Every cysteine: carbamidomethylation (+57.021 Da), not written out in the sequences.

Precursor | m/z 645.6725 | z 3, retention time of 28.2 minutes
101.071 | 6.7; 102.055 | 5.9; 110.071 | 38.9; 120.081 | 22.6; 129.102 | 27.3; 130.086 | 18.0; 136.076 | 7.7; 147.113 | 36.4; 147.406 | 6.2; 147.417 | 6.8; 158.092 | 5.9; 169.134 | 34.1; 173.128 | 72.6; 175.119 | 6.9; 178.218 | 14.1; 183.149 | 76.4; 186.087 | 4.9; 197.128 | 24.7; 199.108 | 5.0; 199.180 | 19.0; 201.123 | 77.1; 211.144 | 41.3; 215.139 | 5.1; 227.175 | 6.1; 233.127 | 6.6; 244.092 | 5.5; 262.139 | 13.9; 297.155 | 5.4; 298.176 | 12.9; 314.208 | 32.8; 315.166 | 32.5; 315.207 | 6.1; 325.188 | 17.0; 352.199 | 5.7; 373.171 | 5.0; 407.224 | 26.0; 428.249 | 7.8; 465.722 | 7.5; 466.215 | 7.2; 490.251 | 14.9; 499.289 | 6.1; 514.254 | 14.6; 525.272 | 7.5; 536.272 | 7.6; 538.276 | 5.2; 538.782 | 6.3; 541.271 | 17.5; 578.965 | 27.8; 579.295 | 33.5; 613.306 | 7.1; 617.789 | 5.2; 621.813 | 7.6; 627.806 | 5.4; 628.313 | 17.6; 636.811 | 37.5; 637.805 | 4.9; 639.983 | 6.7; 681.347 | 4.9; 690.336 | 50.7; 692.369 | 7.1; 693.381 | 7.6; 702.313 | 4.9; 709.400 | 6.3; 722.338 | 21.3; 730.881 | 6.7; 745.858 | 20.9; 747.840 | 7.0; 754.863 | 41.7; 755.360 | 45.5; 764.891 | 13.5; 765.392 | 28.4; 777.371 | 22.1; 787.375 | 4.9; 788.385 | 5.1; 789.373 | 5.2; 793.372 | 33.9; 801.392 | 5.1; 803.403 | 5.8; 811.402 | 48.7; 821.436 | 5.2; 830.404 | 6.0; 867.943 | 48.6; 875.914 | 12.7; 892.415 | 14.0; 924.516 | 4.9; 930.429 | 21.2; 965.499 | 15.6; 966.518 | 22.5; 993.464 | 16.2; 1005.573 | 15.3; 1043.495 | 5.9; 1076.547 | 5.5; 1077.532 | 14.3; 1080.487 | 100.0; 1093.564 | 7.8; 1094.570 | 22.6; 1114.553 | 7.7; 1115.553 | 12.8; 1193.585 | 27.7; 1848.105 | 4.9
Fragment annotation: 147.113 y1, 407.224 y3, 536.272 y4, 722.338 y6, 793.372 y7, 930.429 y8, 465.722 y8²⁺, 1114.553 y10, 621.813 y11²⁺, 690.336 y12²⁺, 754.863 y13²⁺, 811.402 y14²⁺, 541.271 y14³⁺, 867.943 y15²⁺, 578.965 y15³⁺, 201.123 b2, 314.208 b3, 693.381 b6, 1005.573 b9, 764.891 b14²⁺, 129.102 y1-H2O, 130.086 y1-NH3, 613.306 y11-NH3²⁺, 745.858 y13-H2O²⁺, 173.128 a2, 639.983 precursor-NH3³⁺, 101.071 imm Q, 102.055 imm E, 110.071 imm H, 136.076 imm Y, 315.207 b3 M+1, 466.215 y8²⁺ M+1, 579.295 y15³⁺ M+1, 755.360 y13²⁺ M+1
First choice: SLLIEHQALHAGEEPYK
Estimated probability: 99%
Other possibilities: nothing close
Monoisotopic mass: 1933.9898 Da
Mass error: +3.0 ppm
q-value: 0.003
Observed mass: 1933.996 Da
Specificity: one end was not made by the enzyme
Order taken from the database: S1-L2, A8-L9, G12-E13, P15-Y16

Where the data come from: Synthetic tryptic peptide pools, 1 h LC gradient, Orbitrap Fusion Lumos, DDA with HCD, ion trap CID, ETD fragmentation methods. Recorded for this sample: run type: standard; material: synthetic tryptic peptide pool. The fragments were produced by HCD. The sample consists of synthetic peptides.